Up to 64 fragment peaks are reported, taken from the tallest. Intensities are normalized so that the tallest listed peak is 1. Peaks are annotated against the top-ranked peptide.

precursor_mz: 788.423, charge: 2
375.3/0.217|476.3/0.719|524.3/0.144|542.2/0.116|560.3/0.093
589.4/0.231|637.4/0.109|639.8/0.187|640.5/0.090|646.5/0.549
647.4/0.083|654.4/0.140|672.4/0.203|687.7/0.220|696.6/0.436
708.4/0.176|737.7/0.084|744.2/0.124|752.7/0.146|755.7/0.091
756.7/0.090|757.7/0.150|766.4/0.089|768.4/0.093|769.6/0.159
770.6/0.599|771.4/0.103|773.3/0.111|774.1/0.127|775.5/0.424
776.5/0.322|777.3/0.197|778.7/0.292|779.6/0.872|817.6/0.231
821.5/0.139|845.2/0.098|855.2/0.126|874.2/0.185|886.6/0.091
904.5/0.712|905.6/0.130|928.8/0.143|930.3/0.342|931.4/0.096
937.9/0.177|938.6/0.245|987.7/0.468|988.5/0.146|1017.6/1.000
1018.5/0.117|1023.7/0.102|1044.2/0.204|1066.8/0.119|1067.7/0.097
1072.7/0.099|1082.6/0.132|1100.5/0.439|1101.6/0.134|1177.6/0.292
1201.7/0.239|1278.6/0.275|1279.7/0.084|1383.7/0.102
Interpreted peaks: y3 +SIR 375.3 | y4 +T 476.3 | y5 +I 589.4 | y6 +G 646.5 | y7 +E 775.5 | y8 +E 904.5 | y9 +I 1017.6 | y10 +C(+57.02) 1177.6 | y11 +T 1278.6 | y12 2+ +L 696.6 | b6 672.4 | b9 +EEG 987.7 | b10 +I 1100.5 | b11 +T 1201.7 | b6-H2O 654.4 | b10-H2O 1082.6 | b13-H2O 1383.7 | parent-H2O 2+ 779.6 | y6 iso1 647.4 | y8 iso1 905.6 | b9 iso1 988.5 | y9 iso1 1018.5 | b10 iso1 1101.6 | y11 iso1 1279.7
Suggested sequence: ALLTC(+57.02)IEEGITSIR
Chance of being right: 0.99
Calculated monoisotopic mass: 1574.8338 Da; Matched intensity: 56%; Bond coverage: 10 of 13; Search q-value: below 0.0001; Neutral mass: 1574.831 Da

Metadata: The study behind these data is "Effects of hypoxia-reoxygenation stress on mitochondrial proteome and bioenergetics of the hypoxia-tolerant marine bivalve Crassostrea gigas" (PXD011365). Organism(s): Magallana gigas. The study asks how hypoxia-reoxygenation stress changes mitochondrial function and the mitochondrial proteome and phosphoproteome of the hypoxia-tolerant Pacific oyster. Gill mitochondria from oysters exposed to normoxia (control), 24 h hypoxia, or hypoxia followed by 1 h reoxygenation were analysed. Total mitochondrial proteome (n=3 per condition) and phosphoprotein-enriched fractions (n=5 per condition) were measured. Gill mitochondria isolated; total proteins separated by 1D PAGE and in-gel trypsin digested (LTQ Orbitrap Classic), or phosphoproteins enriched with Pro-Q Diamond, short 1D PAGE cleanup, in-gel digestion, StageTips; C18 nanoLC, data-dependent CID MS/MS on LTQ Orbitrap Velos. Sample conditions: material: gill mitochondria; extract: phosphoprotein-enriched mitochondrial proteins. Digestion of the proteins employed trypsin. Expect fragment mass errors of up to 0.5 m/z.